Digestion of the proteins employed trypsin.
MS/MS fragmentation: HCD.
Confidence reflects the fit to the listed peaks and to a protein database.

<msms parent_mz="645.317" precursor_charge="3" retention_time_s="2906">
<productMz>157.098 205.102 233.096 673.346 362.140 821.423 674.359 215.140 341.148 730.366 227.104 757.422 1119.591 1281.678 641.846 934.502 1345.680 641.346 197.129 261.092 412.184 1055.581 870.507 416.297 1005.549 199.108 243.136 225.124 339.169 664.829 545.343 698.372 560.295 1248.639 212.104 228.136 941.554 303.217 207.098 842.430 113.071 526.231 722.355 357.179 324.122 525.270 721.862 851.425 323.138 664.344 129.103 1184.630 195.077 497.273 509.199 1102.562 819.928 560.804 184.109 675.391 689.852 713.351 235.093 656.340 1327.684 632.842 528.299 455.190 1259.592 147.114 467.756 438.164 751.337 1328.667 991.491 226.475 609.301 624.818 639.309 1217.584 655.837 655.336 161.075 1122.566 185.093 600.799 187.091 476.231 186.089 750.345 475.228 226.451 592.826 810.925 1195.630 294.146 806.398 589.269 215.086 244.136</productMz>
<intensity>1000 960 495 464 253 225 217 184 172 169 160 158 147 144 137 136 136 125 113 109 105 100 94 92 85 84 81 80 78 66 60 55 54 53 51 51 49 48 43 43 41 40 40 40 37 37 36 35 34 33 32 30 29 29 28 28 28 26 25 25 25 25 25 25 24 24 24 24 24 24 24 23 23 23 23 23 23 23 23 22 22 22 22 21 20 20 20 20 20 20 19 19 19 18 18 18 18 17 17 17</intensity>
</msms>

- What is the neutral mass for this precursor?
  1932.929 Da, from (m/z − 1.00728) × 3.

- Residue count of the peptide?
  Residues: 16.

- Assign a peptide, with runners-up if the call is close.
  TMEINPENAIM(ox)EELRK (prob. 99%)

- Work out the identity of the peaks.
    129.10 y1-H2O
  147.11 y1
  184.11 internal NP-CO
  186.09 internal NA
  199.11 internal PE-CO
  205.10 a2
  212.10 internal NP
  215.09 b2-H2O
  215.14 internal EI-CO
  225.12 internal EI-H2O
  227.10 internal PE
  228.14 internal IN
  233.10 b2
  243.14 internal EI
  261.09 internal ME
  303.22 y2
  323.14 internal NPE-H2O
  339.17 internal EIN-H2O
  341.15 internal NPE
  357.18 internal EIN
  362.14 b3
  412.18 internal PENA
  416.30 y3
  455.19 internal NPEN
  467.76 y7^2
  475.23 b4
  525.27 internal PENAI
  528.30 y9-CH4SO^2
  545.34 y4
  560.30 y9^2
  589.27 b5
  624.82 y10^2
  639.31 precursor-H2O^3
  641.35 y11-CH4SO^2
  641.85 y11-CH4SO^2 iso1
  664.34 y11-H2O^2
  664.83 y11-NH3^2
  673.35 y11^2
  698.37 y12-CH4SO^2
  721.86 y12-NH3^2
  730.37 y12^2
  757.42 y6-CH4SO
  821.42 y6
  842.43 y14-H2O^2
  851.43 y14^2
  870.51 y7-CH4SO
  934.50 y7
  1005.55 y8
  1102.56 y9-NH3
  1119.59 y9
  1184.63 y10-CH4SO
  1248.64 y10
  1281.68 y11-CH4SO
  1327.68 y11-H2O
  1328.67 y11-NH3
  1345.68 y11

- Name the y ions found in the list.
  y1, y2, y3, y4, y6, y7, y8, y9, y10, y11, y12 and y14.

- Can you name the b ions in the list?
  b2, b3, b4 and b5.